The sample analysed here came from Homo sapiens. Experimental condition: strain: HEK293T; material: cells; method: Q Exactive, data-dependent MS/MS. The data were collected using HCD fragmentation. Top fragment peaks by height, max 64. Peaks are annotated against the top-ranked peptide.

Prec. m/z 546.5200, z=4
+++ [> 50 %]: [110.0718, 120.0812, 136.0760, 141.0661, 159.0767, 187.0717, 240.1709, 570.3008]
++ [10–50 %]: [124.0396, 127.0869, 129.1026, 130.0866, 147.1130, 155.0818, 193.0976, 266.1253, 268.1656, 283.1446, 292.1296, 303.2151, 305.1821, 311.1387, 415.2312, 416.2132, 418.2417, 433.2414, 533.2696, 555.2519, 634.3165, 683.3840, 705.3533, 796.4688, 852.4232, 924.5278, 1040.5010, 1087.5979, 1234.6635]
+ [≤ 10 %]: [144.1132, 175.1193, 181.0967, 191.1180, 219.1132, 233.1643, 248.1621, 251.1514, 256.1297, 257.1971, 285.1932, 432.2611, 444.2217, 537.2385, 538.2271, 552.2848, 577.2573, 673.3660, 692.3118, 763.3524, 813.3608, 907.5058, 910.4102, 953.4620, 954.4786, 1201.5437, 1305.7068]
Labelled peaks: y1 +K 147.1130, y2 +T 248.1621, y3 +G 305.1821, y4 +Q 433.2414, y5 +H 570.3008, y6 +I 683.3840, y7 +L 796.4688, y8 +Q 924.5278, y9 +Y 1087.5979, y10 +F 1234.6635, y11 +A 1305.7068, b2 +GE 187.0717, y1-H2O 129.1026, y1-NH3 130.0866, y4-H2O 415.2312, y4-NH3 416.2132, y5-H2O 552.2848, y8-NH3 907.5058, b6-H2O 538.2271, a2 159.0767, a3 256.1297, internal PG-CO 127.0869, internal PG 155.0818, internal AF-CO 191.1180, internal AF 219.1132, internal IH 251.1514, internal QH 266.1253, internal FY-CO 283.1446, internal YQ 292.1296, internal FY 311.1387, internal PGTNGQ 555.2519, Imm-H 110.0718, Imm-F 120.0812, Imm-Y 136.0760
Potential peptides:
* GEPGTNGQHAFYQLIHQGTK [99%]
Molecular formula: C96H143N29O30
Theoretical neutral mass: 2182.0556 Da
Precursor error: -2.1 ppm
Explained intensity: 65%
Protein match: Glucose-6-phosphate isomerase (GPI, P06744)
Residues: 381-400
Species: Homo sapiens
Observed mass: 2182.051 Da
Order not fixed by the main ion series: G1-E2, P3-H9